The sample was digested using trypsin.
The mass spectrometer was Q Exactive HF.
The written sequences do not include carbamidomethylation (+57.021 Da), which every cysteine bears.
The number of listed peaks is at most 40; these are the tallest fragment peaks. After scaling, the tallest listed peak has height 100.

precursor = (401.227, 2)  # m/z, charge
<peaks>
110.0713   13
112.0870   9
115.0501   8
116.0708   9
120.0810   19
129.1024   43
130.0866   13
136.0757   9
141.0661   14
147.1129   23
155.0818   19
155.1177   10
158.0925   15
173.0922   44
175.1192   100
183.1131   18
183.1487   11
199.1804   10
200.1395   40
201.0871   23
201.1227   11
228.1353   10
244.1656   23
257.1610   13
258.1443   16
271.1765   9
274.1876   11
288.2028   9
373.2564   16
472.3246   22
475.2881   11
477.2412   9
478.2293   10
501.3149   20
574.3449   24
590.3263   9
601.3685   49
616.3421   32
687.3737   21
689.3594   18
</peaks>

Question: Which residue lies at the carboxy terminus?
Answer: R (arginine).

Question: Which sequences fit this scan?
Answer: AEEVVVR
ID confidence: very strong, 99%

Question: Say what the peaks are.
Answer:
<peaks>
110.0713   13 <?>
112.0870   9 <immonium R-NH3>
115.0501   8 <?>
116.0708   9 <?>
120.0810   19 <?>
129.1024   43 <?>
130.0866   13 <?>
136.0757   9 <?>
141.0661   14 <?>
147.1129   23 <?>
155.0818   19 <?>
155.1177   10 <?>
158.0925   15 <y1-NH3>
173.0922   44 <a2>
175.1192   100 <y1>
183.1131   18 <?>
183.1487   11 <?>
199.1804   10 <?>
200.1395   40 <?>
201.0871   23 <b2>
201.1227   11 <?>
228.1353   10 <?>
244.1656   23 <?>
257.1610   13 <y2-NH3>
258.1443   16 <?>
271.1765   9 <?>
274.1876   11 <y2>
288.2028   9 <?>
373.2564   16 <y3>
472.3246   22 <y4>
475.2881   11 <?>
477.2412   9 <?>
478.2293   10 <?>
501.3149   20 <?>
574.3449   24 <?>
590.3263   9 <?>
601.3685   49 <y5>
616.3421   32 <?>
687.3737   21 <?>
689.3594   18 <?>
</peaks>

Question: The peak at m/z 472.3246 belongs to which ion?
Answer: m/z 472.3246, ion y4, the last 4 residues (VVVR), charge 1+.